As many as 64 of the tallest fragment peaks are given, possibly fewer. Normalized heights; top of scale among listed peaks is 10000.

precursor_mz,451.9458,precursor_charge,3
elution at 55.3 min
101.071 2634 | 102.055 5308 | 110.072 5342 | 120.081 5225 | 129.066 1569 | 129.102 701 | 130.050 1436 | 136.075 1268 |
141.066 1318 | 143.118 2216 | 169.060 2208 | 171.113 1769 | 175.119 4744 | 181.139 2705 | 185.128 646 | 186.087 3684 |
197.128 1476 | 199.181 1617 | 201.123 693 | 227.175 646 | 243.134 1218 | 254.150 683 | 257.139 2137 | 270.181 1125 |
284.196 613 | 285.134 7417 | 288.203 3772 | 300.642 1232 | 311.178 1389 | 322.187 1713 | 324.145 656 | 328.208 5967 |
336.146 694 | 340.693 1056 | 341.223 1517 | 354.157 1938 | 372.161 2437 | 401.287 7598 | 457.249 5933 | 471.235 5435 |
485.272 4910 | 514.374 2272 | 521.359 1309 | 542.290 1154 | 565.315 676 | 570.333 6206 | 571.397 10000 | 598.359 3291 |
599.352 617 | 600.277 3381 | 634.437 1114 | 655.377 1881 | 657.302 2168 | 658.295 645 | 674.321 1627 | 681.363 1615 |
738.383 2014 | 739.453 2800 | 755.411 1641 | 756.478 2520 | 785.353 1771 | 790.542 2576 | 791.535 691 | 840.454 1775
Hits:
- [+43.0058]-AKELLGQGLLLR (almost certain)
Calculated mass: 1352.8140 Da | Precursor neutral mass: 1352.816 Da | Order taken from the database: A1-L4
Annotated peaks: 175.119 (y1), 288.203 (y2), 401.287 (y3), 514.374 (y4), 571.397 (y5), 756.478 (y7), 485.272 (b4), 598.359 (b5), 655.377 (b6), 840.454 (b8), 739.453 (y7-NH3), 284.196 (internal LLG), 101.071 (imm(Q)), 102.055 (imm(E))

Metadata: This sample is of Homo sapiens origin. Conditions of this sample: extract: diGly (K-epsilon-GG) ubiquitin remnant enrichment; method: triplex SILAC (light/medium/heavy), basic reversed-phase fractionation, Q Exactive; silac mix: light DMSO, medium lenalidomide 1 uM, heavy lenalidomide 10 uM; fraction: 4. Enzymatic digestion was performed using trypsin. Fragmented using HCD.